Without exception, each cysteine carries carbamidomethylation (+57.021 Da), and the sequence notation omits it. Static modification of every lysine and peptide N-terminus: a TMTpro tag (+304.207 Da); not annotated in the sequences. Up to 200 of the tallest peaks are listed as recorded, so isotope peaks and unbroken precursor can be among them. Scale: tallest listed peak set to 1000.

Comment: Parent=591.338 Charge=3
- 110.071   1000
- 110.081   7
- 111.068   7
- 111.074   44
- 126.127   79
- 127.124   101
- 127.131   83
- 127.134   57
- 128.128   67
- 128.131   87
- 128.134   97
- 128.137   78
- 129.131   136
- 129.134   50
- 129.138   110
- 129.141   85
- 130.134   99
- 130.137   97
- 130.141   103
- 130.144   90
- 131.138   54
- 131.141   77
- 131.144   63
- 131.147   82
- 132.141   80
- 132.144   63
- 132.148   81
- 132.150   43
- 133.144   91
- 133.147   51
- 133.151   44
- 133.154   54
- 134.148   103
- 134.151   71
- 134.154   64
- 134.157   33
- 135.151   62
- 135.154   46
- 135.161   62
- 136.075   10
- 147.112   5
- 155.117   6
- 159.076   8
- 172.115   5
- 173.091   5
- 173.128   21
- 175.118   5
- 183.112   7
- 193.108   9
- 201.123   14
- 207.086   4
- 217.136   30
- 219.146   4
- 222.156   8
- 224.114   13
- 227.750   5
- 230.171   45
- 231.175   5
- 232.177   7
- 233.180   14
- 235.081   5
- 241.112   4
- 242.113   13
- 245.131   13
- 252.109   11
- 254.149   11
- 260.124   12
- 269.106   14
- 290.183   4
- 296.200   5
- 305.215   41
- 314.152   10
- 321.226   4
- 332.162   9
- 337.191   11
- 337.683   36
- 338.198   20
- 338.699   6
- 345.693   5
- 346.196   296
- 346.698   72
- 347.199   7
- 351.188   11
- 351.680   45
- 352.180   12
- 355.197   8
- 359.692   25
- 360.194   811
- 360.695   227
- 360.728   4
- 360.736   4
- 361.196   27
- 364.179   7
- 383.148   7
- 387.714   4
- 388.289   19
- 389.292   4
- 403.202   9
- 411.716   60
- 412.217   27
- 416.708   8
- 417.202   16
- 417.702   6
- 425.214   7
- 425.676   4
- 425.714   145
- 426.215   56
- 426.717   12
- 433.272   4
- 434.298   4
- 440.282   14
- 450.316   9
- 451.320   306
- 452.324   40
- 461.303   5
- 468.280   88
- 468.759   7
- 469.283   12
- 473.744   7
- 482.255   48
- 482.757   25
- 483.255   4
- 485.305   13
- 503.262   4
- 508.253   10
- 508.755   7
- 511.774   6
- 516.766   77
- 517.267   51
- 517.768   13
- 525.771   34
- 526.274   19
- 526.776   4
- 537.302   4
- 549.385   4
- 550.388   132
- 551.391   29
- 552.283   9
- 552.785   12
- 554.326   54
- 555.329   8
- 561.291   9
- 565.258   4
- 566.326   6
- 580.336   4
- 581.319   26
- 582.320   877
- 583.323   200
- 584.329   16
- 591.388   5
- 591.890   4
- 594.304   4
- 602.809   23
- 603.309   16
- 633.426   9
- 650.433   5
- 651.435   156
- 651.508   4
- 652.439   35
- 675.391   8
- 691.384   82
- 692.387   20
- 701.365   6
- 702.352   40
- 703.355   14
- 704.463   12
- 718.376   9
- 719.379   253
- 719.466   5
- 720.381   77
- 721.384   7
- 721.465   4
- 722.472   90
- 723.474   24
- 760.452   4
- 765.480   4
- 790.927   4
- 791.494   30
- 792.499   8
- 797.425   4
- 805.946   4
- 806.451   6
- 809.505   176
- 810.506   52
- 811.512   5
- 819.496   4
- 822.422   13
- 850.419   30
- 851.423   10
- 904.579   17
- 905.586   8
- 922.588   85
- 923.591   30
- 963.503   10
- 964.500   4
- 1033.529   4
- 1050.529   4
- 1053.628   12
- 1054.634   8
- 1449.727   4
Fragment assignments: 451.320 y1 +K, 550.388 y2 +V, 651.435 y3 +T, 722.472 y4 +A, 809.505 y5 +S, 922.588 y6 +L, 1053.628 y7 +M, 468.280 b1 +Y, 582.320 b2 +N, 719.379 b3 +H, 360.194 b3++, 850.419 b4 +M, 425.714 b4++, 963.503 b5 +L, 482.255 b5++, 1050.529 b6 +S, 525.771 b6++, 561.291 b7++ +A, 434.298 y1-NH3, 633.426 y3-H2O, 704.463 y4-H2O, 791.494 y5-H2O, 904.579 y6-H2O, 701.365 b3-H2O, 702.352 b3-NH3, 351.188 b3-H2O++, 351.680 b3-NH3++, 416.708 b4-H2O++, 417.202 b4-NH3++, 473.744 b5-NH3++, 516.766 b6-H2O++, 552.283 b7-H2O++, 602.809 b8-H2O++, 440.282 a1, 554.326 a2, 691.384 a3, 822.422 a4, 159.076 int(SA), 173.091 int(AT), 173.128 int(LS-CO), 183.112 int(LS-H2O), 201.123 int(LS), 217.136 int(ML-CO), 224.114 int(NH-CO), 241.112 int(HM-CO), 242.113 int(SAT-H2O), 245.131 int(ML), 252.109 int(NH), 260.124 int(SAT), 269.106 int(HM), 314.152 int(MLS-H2O), 332.162 int(MLS), 383.148 int(NHM), 403.202 int(MLSA), 110.071 imm H, 136.075 imm Y, 305.215 whole tag, 126.127 tag reporter, 127.124 tag reporter, 127.131 tag reporter, 127.134 tag reporter, 128.128 tag reporter, 128.131 tag reporter, 128.134 tag reporter, 128.137 tag reporter, 129.131 tag reporter, 129.134 tag reporter, 129.138 tag reporter, 129.141 tag reporter, 130.134 tag reporter, 130.137 tag reporter, 130.141 tag reporter, 130.144 tag reporter, 131.138 tag reporter, 131.141 tag reporter, 131.144 tag reporter, 131.147 tag reporter, 132.141 tag reporter, 132.144 tag reporter, 132.148 tag reporter, 132.150 tag reporter, 133.144 tag reporter, 133.147 tag reporter, 133.151 tag reporter, 133.154 tag reporter, 134.148 tag reporter, 134.151 tag reporter, 134.154 tag reporter, 134.157 tag reporter, 135.151 tag reporter, 135.154 tag reporter, 135.161 tag reporter, 111.074 imm H iso1, 352.180 b3-NH3++ iso1, 360.695 b3++ iso1, 361.196 b3++ iso2, 417.702 b4-NH3++ iso1, 426.215 b4++ iso1, 426.717 b4++ iso2, 452.324 y1 iso1, 469.283 b1 iso1, 482.757 b5++ iso1, 483.255 b5++ iso2, 517.267 b6-H2O++ iso1, 517.768 b6-H2O++ iso2, 526.274 b6++ iso1, 526.776 b6++ iso2, 551.391 y2 iso1, 552.785 b7-H2O++ iso1, 555.329 a2 iso1, 583.323 b2 iso1, 584.329 b2 iso2, 603.309 b8-H2O++ iso1, 652.439 y3 iso1, 692.387 a3 iso1, 703.355 b3-NH3 iso1, 720.381 b3 iso1, 721.384 b3 iso2, 723.474 y4 iso1, 792.499 y5-H2O iso1, 810.506 y5 iso1, 811.512 y5 iso2, 851.423 b4 iso1, 905.586 y6-H2O iso1, 923.591 y6 iso1, 964.500 b5 iso1, 1054.634 y7 iso1
Potential peptides: {"YNHMLSATVK": "99%"}
Mods: only the fixed ones
Molecular formula: C67[13C]14H132N16[15N]4O21S
Calculated mass: 1770.9948 Da
Intensity explained: 90%
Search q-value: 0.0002
Source protein: Condensin complex subunit 1 (NCAPD2, Q15021)
Residues: 234-243
Residues whose order the peaks leave open: none

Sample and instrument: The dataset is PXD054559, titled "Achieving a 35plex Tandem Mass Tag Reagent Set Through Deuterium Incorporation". Biological source: Homo sapiens. Sample conditions: material: cells. Proteins were proteolysed with trypsin. Dissociation method: HCD.